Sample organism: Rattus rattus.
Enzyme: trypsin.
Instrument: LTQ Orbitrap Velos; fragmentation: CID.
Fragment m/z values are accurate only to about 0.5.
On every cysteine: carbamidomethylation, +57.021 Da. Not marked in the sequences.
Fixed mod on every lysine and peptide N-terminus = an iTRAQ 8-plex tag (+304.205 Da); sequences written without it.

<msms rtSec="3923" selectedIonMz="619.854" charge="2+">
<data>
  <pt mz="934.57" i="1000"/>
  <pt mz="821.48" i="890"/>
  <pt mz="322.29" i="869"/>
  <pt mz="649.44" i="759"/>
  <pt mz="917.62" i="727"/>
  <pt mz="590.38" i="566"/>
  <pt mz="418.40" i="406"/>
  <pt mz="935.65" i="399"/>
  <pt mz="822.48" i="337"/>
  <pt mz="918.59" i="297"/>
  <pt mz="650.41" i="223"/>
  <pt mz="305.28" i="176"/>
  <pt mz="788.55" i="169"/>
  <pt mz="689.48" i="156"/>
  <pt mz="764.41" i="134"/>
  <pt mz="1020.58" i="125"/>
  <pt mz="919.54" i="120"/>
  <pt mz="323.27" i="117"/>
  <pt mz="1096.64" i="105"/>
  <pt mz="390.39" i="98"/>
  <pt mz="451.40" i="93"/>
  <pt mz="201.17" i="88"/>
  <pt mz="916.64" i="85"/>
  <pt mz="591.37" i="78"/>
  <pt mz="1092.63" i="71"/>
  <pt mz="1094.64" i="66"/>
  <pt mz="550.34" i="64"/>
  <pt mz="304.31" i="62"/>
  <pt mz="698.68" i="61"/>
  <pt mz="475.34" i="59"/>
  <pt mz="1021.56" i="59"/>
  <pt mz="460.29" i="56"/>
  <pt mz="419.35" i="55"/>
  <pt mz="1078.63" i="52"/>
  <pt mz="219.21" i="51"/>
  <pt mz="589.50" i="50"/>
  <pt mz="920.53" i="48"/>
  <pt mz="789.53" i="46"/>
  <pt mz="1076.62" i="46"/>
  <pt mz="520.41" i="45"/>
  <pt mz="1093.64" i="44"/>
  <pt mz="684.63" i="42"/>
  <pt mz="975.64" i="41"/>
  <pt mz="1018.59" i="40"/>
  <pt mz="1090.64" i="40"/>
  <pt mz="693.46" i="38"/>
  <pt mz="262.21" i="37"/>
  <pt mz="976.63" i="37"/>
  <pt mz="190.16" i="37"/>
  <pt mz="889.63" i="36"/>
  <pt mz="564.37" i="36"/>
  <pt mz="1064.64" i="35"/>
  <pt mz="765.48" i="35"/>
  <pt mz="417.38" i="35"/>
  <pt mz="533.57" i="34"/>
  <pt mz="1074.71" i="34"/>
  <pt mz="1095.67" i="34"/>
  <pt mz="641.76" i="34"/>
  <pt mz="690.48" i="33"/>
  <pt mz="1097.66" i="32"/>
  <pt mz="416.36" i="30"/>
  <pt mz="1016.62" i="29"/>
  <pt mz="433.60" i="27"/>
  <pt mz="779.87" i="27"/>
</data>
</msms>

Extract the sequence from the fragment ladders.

The neutral mass is 1237.693 Da for the 2+ precursor at m/z 619.854.

The y ions, taken from the C-terminus, build up from water plus a proton (19.018):
y2 322.29: +303.27 = a gap that may be F + R, or M(+15.99) + R (this step gives no order)
y3 451.40: +129.11 = E
y4 550.34: +98.94 = V
y5 649.44: +99.10 = V
y6 764.41: +114.97 = D
y7 821.48: +57.07 = G
Difference between MH+ and the last y ion: 417.22 = L/I with the terminal +304.21

b ladder from the N-terminus, baseline proton = 1.007:
b1 418.40: +417.39 = L/I with the terminal +304.21
b2 475.34: +56.94 = G
b3 590.38: +115.04 = D
b4 689.48: +99.10 = V
b5 788.55: +99.07 = V
b6 917.62: +129.07 = E
b7 1064.64: +147.02 = F
Remainder from the last b ion to MH+ minus water: 156.05 = R

Peptide matched to the spectrum: IGDVVEFR, computed mass 1237.697 Da. These steps cannot tell L from I.

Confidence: 99%
Interpreted peaks:
- y2-H2O, 304.31
- y2-NH3, 305.28
- y2, 322.29
- a1, 390.39
- b1, 418.40
- b1 isotope, 419.35
- y3, 451.40
- b2, 475.34
- y4, 550.34
- b3, 590.38
- b3 isotope, 591.37
- y5, 649.44
- y5 isotope, 650.41
- b4, 689.48
- b4 isotope, 690.48
- y6, 764.41
- y6 isotope, 765.48
- b5, 788.55
- b5 isotope, 789.53
- y7, 821.48
- y7 isotope, 822.48
- a6, 889.63
- b6, 917.62
- b6 isotope, 918.59
- b7, 1064.64